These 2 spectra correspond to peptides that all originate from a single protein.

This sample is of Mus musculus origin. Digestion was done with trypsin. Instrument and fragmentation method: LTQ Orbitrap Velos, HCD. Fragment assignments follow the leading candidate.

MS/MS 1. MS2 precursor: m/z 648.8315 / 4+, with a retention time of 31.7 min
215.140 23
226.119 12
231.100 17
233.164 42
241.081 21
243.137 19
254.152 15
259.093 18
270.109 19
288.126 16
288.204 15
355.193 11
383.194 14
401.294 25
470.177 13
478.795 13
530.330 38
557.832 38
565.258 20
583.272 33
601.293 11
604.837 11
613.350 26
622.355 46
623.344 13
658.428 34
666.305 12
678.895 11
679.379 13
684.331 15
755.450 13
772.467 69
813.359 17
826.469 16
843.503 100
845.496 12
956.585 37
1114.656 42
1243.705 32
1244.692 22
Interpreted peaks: 843.503: y7 | 772.467: y6 | 622.355: y11++ | 1114.656: y10 | 530.330: y4 | 557.832: y10++ | 956.585: y8 | 658.428: y5 | 583.272: b5-H2O | 1243.705: y11 | 613.350: y11-H2O++ | 401.294: y3 | 215.140: int LT | 241.081: int EE-H2O | 259.093: int EE | 813.359: b7-H2O | 826.469: y7-NH3 | 288.204: y2 | 684.331: b6-H2O | 755.450: y6-NH3 | 478.795: y8++ | 666.305: b11-H2O++ | 601.293: b5 | 678.895: y12++
Sequences that fit:
- EDDKLTEEEFIEGTLANKEILR (very strong)

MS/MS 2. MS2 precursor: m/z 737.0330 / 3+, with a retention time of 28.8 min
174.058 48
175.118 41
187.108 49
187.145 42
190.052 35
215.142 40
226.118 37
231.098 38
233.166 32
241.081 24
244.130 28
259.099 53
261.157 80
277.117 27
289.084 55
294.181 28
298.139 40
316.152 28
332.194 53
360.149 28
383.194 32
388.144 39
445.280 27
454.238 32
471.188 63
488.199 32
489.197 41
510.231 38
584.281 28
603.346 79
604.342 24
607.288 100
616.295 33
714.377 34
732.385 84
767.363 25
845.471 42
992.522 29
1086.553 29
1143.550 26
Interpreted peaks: 732.385: y7 | 261.157: y2 | 603.346: y6 | 332.194: y3 | 845.471: y8 | 714.377: y7-H2O | 616.295: b5 | 488.199: b4 | 992.522: y9 | 244.130: y2-NH3 | 445.280: y4
Sequences that fit:
- KEDDKLTEEEFIEGTLANK (very strong)

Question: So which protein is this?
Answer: Recoverin (Rcvrn, P34057).

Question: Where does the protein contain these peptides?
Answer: KEDDKLTEEEFIEGTLANK (162-180), EDDKLTEEEFIEGTLANKEILR (163-184).

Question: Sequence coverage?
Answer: 23 of 202 residues (11%).